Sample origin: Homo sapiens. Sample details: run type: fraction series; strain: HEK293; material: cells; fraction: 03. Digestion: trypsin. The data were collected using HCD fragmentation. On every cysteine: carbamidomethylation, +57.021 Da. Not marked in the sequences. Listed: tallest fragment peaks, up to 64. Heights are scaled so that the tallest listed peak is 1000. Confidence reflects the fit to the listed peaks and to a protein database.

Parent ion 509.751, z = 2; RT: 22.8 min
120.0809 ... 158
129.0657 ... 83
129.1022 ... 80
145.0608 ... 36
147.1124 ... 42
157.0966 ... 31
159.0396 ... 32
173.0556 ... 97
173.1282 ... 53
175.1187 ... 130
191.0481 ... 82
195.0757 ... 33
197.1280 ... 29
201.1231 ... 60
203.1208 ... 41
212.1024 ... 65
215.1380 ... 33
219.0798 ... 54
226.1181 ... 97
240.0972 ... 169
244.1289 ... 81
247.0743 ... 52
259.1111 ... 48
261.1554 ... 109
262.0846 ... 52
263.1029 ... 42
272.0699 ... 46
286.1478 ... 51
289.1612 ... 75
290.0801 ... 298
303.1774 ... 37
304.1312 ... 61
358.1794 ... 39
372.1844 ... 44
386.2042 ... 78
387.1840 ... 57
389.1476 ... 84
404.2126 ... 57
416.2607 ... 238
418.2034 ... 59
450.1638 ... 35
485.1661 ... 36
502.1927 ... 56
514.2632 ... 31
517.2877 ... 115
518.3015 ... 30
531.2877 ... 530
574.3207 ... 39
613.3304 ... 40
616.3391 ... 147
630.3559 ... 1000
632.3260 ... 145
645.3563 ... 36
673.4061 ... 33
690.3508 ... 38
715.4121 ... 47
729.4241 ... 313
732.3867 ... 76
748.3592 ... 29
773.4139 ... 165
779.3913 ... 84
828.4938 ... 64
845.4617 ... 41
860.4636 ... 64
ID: [Carbamyl]-DMVVDIQR
Certainty: confident
Runners-up: none
Mods: carbamylation on the N-terminus
Order taken from the database: none
Assigned peaks: 159.0396 -> b1; 175.1187 -> y1; 262.0846 -> a2; 272.0699 -> b2-H2O; 286.1478 -> y2-NH3; 290.0801 -> b2; 303.1774 -> y2; 389.1476 -> b3; 416.2607 -> y3; 514.2632 -> y4-NH3; 531.2877 -> y4; 613.3304 -> y5-NH3; 630.3559 -> y5; 729.4241 -> y6; 860.4636 -> y7